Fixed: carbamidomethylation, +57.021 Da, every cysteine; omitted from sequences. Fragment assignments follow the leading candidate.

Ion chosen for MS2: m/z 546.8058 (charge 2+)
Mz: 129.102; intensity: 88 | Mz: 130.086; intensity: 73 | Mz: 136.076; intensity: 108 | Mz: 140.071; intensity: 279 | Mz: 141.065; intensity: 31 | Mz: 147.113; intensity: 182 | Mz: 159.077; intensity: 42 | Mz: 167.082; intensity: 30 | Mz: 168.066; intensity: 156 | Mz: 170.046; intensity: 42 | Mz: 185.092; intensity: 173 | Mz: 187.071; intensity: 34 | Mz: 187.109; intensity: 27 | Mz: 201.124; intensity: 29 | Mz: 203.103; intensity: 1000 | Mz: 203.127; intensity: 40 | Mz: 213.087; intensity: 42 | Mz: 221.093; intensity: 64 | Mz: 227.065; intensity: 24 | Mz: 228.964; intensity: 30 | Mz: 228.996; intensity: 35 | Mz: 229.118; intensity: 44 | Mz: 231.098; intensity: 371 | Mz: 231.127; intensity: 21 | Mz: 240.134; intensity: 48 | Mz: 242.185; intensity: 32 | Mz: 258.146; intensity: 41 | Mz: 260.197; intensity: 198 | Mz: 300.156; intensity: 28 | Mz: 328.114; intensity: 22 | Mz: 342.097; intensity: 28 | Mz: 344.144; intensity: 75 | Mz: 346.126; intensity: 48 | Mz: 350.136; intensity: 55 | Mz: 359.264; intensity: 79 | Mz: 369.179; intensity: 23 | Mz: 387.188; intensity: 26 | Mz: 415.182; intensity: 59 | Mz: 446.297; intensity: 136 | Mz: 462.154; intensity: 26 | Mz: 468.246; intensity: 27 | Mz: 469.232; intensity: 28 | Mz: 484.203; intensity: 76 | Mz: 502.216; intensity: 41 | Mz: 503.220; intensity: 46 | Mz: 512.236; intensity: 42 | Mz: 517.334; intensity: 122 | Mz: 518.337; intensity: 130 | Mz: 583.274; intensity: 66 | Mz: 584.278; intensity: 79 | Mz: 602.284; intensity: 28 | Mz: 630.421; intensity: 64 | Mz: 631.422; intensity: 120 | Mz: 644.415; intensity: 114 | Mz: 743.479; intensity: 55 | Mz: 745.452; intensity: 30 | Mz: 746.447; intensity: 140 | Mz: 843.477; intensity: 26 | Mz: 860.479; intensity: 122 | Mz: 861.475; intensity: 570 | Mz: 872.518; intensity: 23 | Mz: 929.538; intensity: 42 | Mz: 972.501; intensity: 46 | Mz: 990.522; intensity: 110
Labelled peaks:
136.08 → immonium Y
221.09 → b2+
350.14 → b3+
644.42 → y6+
743.48 → y7+
872.52 → y8+
929.54 → y9+
Call: YGEVVGLISR
Match probability: 0.90
Also possible: -
Calculated monoisotopic mass: 1091.5975 Da | Precursor mass error: -0.4 ppm | Intensity explained: 8%
Probable co-eluting peptide: TEDDLASVLK (2+, m/z 545.78): y1+ 147.11, b2+ 231.10, y2+ 260.20, b3+ 346.13, y3+ 359.26, y4+ 446.30, y5+ 517.33, y6+ 630.42, y7+ 745.45, y8+ 860.48

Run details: The sample: organism: Metallosphaera javensis; material: whole cells; treatment: none (host monoculture). The proteins underwent trypsin digestion. Peptides were fragmented with HCD and the spectra were recorded on Orbitrap Exploris 480.